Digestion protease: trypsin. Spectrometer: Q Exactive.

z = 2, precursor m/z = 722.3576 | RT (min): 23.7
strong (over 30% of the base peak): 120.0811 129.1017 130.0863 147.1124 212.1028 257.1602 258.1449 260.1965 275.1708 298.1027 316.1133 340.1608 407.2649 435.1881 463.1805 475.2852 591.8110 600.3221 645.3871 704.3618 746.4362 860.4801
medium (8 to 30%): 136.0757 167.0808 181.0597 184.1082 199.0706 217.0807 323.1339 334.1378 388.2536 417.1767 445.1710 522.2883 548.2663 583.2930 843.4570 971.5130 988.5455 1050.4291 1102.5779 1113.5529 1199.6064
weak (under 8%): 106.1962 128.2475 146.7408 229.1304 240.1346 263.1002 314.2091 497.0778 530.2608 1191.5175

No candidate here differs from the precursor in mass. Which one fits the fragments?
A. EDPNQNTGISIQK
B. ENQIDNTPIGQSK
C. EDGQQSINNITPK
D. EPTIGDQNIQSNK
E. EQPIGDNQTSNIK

EDPNQNTGISIQK, listed as A. b and y ions matched: 10 for A, 1 for B, 2 for C, 1 for D and 2 for E.

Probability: 99%
Interpreted peaks:
y1-H2O: 129.1017
y1-NH3: 130.0863
y1: 147.1124
a2: 217.0807
y2-H2O: 257.1602
y2-NH3: 258.1449
y2: 275.1708
int PNQ: 340.1608
y3: 388.2536
y4: 475.2852
y11-NH3++: 591.8110
y11++: 600.3221
y6: 645.3871
y7: 746.4362
y8-NH3: 843.4570
y8: 860.4801
y9-NH3: 971.5130
y9: 988.5455
y10: 1102.5779